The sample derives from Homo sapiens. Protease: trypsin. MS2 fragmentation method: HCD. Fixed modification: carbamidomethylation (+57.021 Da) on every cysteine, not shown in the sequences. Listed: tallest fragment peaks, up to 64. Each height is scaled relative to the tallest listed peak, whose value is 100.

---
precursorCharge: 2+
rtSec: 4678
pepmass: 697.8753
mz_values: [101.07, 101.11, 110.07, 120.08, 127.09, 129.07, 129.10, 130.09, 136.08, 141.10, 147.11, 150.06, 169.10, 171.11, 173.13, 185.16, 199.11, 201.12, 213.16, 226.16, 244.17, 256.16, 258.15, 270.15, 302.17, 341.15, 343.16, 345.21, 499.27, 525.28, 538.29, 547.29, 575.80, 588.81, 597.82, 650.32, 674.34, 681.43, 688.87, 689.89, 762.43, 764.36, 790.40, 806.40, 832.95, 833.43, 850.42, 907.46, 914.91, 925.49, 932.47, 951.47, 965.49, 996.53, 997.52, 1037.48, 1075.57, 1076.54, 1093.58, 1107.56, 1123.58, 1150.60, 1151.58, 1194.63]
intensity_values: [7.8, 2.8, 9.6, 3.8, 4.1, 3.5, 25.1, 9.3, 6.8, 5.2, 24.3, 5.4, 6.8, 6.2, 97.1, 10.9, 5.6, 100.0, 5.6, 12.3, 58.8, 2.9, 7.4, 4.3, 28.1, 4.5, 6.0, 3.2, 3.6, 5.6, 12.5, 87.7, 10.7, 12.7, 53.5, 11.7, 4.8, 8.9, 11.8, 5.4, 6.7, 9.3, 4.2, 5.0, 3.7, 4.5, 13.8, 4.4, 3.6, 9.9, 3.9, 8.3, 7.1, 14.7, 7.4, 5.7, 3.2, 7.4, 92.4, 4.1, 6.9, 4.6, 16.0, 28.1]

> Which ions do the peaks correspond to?
immonium K at 101.11, immonium F at 120.08, y1-H2O+ at 129.10, y1-NH3+ at 130.09, immonium Y at 136.08, int(PA-CO) at 141.10, y1+ at 147.11, int(PA) at 169.10, int(TP-CO) at 171.11, a2+ at 173.13, int(TP) at 199.11, b2+ at 201.12, y2-H2O+ at 226.16, y2+ at 244.17, int(TPA) at 270.15, b3+ at 302.17, y3+ at 345.21, y9-H2O++ at 538.29, y9++ at 547.29, y10-H2O++ at 588.81, y10++ at 597.82, precursor-H2O++ at 688.87, y7+ at 925.49, y8+ at 996.53, y9-H2O+ at 1075.57, y9+ at 1093.58, b10+ at 1151.58, y10+ at 1194.63

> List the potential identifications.
TVTPAYNRFTPK (prob. 99%)

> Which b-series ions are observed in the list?
b2, b3 and b10.

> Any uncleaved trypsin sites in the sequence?
The missed-cleavage count is 1, with no cut after R8.

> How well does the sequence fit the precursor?
Calculation gives m/z 697.8750, hence an error of +0.5 ppm.

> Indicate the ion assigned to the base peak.
Peak m/z 201.12 -> b2+: the first 2 residues (TV), charge 1+.